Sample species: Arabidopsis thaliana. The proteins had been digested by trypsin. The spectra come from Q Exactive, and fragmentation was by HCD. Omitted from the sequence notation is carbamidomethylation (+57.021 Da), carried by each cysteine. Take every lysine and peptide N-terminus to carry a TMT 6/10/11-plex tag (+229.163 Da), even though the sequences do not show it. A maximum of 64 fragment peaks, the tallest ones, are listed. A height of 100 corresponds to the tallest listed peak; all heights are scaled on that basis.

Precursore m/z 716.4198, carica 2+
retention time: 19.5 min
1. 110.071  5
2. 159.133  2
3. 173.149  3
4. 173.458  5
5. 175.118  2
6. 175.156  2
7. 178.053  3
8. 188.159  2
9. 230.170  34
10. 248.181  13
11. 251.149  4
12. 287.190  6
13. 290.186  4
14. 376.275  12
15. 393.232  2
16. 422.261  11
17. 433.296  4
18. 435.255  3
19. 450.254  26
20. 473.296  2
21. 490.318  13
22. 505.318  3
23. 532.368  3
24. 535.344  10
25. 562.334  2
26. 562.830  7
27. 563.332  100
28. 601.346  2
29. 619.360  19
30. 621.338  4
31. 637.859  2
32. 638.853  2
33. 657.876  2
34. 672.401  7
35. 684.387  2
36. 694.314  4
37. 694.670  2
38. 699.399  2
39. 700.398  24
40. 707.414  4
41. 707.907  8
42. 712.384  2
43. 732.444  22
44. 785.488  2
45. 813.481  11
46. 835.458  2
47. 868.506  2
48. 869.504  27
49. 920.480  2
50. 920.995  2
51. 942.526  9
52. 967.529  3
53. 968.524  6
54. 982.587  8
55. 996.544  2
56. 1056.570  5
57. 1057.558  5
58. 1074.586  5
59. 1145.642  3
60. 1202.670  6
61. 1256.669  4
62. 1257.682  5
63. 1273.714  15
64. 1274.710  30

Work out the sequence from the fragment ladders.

Neutral precursor mass: 1430.825 Da, from m/z 716.4198 at charge 2+.

The y series is read from the C-terminus and starts from water plus a proton (19.018):
y1 376.275: +357.257 = K(+229.16)
y2 490.318: +114.043 = N
y3 619.360: +129.042 = E
y4 732.444: +113.084 = L/I
y5 869.504: +137.060 = H
y6 982.587: +113.083 = L/I
y7 1145.642: +163.055 = Y
From the final y ion to the whole peptide (MH+): 286.19 = G with the terminal +229.16

b ladder, starting at 1.007 for a proton, read from the N-terminus:
b1 287.190: +286.183 = G with the terminal +229.16
b2 450.254: +163.064 = Y
b4 700.398: +250.144 = a gap that could be H + L/I
b5 813.481: +113.083 = L/I
b6 942.526: +129.045 = E
b7 1056.570: +114.044 = N
Delta (MH+ - H2O - last b): 357.25 = K(+229.16)

The matched peptide is GYIHLENK, calculated mass 1430.829 Da. Telling L from I takes more than these masses.

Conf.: 99%
Annotated peaks: 110.071 (Imm-H) | 230.170 (intact tag) | 251.149 (internal-IH) | 287.190 (b1) | 376.275 (y1) | 422.261 (a2) | 435.255 (y5++) | 450.254 (b2) | 473.296 (y2-NH3) | 490.318 (y2) | 535.344 (a3) | 601.346 (y3-H2O) | 619.360 (y3) | 672.401 (a4) | 700.398 (b4) | 707.414 (prec-H2O++) | 707.907 (prec-NH3++) | 732.444 (y4) | 785.488 (a5) | 813.481 (b5) | 869.504 (y5) | 942.526 (b6) | 982.587 (y6) | 1056.570 (b7) | 1145.642 (y7)